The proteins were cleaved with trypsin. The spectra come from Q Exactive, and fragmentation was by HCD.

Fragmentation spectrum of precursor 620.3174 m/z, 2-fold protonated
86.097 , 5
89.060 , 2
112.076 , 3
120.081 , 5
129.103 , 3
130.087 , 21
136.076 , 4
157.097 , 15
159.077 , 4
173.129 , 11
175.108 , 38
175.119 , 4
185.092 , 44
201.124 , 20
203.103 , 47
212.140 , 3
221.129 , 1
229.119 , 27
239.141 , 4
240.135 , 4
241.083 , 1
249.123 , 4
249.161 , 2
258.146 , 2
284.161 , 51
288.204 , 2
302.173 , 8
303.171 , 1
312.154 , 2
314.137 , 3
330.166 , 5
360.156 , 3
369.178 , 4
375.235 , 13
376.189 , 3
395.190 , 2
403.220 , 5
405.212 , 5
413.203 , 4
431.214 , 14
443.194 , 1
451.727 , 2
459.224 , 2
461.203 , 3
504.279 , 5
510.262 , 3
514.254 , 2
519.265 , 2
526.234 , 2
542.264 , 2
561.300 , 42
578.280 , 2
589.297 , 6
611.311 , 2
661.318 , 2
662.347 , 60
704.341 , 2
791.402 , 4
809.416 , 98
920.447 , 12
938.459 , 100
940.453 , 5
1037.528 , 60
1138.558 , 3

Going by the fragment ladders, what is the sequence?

The precursor sits at m/z 620.3174 with charge 2+, so the neutral mass is 1238.620 Da.

The y ions, taken from the C-terminus, build up from water plus a proton (19.018):
y1 175.119: +156.101 = R
y2 288.204: +113.085 = L/I
y3 375.235: +87.031 = S
y4 504.279: +129.044 = E
y5 561.300: +57.021 = G
y6 662.347: +101.047 = T
y7 809.416: +147.069 = F
y8 938.459: +129.043 = E
y9 1037.528: +99.069 = V
Final y -> MH+: 202.10 = tentatively T + T

With a proton (1.007) as the starting point, the b ladder from the N-terminus reads:
b2 203.103: +202.096 = possibly A + M, or T + T (order not shown)
b3 302.173: +99.070 = V
b4 431.214: +129.041 = E
b5 578.280: +147.066 = F

The steps fix <202.096>VEFTGESLR, where a mass stands for residues that they leave open. Any L could be I.

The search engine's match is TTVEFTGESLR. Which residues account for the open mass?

202.096: TT, 202.095 by calculation
The peptide's calculated mass is 1238.614 Da.

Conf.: firm
Peaks accounted for: y(1) at 175.119 | y(2) at 288.204 | y(3) at 375.235 | y(4) at 504.279 | y(5) at 561.300 | y(6) at 662.347 | y(7) at 809.416 | y(7)(2+) at 405.212 | y(8) at 938.459 | y(9) at 1037.528 | y(9)(2+) at 519.265 | b(2) at 203.103 | b(3) at 302.173 | b(4) at 431.214 | b(5) at 578.280 | y(7)-H2O at 791.402 | y(8)-H2O at 920.447 | y(9)-H2O(2+) at 510.262 | b(2)-H2O at 185.092 | b(3)-H2O at 284.161 | b(4)-H2O at 413.203 | b(6)-H2O at 661.318 | a(2) at 175.108 | a(4) at 403.220 | precursor-H2O(2+) at 611.311 | internal-TG at 159.077 | internal-TV-CO at 173.129 | internal-TV at 201.124 | internal-FT-CO at 221.129 | internal-VE at 229.119 | internal-FT at 249.123 | internal-TVE-H2O at 312.154 | internal-TVE at 330.166 | internal-VEF at 376.189 | imm. L/I at 86.097 | imm. F at 120.081